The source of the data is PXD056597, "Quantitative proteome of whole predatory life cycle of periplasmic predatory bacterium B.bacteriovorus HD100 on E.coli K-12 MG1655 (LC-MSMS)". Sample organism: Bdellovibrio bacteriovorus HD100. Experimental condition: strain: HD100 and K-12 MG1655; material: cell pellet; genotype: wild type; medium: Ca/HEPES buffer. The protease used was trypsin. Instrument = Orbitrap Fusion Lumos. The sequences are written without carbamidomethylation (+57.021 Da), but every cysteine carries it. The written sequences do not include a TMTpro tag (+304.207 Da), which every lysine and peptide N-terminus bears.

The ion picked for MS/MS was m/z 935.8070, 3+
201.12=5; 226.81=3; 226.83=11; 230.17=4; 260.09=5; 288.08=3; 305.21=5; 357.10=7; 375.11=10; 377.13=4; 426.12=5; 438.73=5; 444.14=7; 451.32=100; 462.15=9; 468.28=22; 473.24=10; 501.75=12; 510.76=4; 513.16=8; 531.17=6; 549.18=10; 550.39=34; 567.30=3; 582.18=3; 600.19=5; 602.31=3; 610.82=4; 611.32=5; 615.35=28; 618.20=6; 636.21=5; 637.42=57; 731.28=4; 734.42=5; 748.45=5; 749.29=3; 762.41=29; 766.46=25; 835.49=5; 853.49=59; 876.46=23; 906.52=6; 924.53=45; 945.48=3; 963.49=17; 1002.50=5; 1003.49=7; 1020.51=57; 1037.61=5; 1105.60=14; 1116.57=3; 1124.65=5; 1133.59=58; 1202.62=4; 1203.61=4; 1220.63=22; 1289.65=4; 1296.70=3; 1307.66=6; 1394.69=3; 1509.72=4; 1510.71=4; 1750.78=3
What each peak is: y1+ +K at 451.32, y2+ +V at 550.39, y3+ +S at 637.42, y4+ +E at 766.46, y5+ +S at 853.49, y6+ +A at 924.53, y7+ +L at 1037.61, y8+ +S at 1124.65, y10+ +GD at 1296.70, b1+ +Y at 468.28, b2+ +F at 615.35, b3+ +F at 762.41, b4+ +N at 876.46, b5+ +S at 963.49, b6+ +G at 1020.51, b7+ +I at 1133.59, b8+ +S at 1220.63, b9+ +S at 1307.66, b10+ +S at 1394.69, b11+ +D at 1509.72, y4-H2O+ at 748.45, y5-H2O+ at 835.49, y6-H2O+ at 906.52, b5-H2O+ at 945.48, b6-H2O+ at 1002.50, b6-NH3+ at 1003.49, b7-NH3+ at 1116.57, b8-H2O+ at 1202.62, b9-H2O+ at 1289.65, b14-H2O+ at 1750.78, a3+ at 734.42, a7+ at 1105.60, int. IS at 201.12, int. SDG at 260.09, int. DGD at 288.08, int. SDGD at 375.11, int. SSSD at 377.13, whole tag at 305.21, b8-H2O+ M+1 at 1203.61, b11+ M+1 at 1510.71
Leading candidate: YFFNSGISSSDGDSLASESVK 99%
Source protein: RNA polymerase sigma-54 factor (rpoN, Q6MPK9) | Protein positions: 402-422 | Protein's organism: Bdellovibrio bacteriovorus | Order not shown by the fragments: G12-D13